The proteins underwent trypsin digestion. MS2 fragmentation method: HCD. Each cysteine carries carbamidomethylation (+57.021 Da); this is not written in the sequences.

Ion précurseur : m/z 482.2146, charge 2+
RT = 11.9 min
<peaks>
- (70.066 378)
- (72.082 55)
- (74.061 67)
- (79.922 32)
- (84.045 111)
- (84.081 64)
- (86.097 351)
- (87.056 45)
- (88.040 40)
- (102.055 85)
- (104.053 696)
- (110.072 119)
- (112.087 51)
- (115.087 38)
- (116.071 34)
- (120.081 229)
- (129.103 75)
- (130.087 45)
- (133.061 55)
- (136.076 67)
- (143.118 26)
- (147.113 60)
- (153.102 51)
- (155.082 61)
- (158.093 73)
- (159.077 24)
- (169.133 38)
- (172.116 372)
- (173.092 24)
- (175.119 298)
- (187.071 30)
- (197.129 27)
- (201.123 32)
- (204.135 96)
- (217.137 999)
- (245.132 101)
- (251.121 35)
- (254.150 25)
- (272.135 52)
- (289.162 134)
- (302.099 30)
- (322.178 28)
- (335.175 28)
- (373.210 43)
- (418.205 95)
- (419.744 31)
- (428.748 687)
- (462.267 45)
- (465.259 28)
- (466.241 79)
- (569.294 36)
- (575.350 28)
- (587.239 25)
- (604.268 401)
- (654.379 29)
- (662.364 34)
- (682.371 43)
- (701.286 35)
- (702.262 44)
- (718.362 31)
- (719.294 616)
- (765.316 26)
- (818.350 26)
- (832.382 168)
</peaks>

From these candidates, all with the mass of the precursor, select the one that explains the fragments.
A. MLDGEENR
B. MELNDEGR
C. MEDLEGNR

A (MLDGEENR). A count of matched b and y ions gives 7 for A, 2 for B and 3 for C.

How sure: 0.99
Annotation: imm(E-18) at 84.045 | imm(L/I) at 86.097 | imm(N) at 87.056 | imm(D) at 88.040 | imm(E) at 102.055 | imm(M) at 104.053 | imm(R-17) at 112.087 | y1-17 at 158.093 | internal GE-28 at 159.077 | y1 at 175.119 | internal GE at 187.071 | a2 at 217.137 | b2 at 245.132 | y2-17 at 272.135 | y2 at 289.162 | internal DGE at 302.099 | y3 at 418.205 | y5-17 at 587.239 | y5 at 604.268 | y6-18 at 701.286 | y6-17 at 702.262 | y6 at 719.294 | y7 at 832.382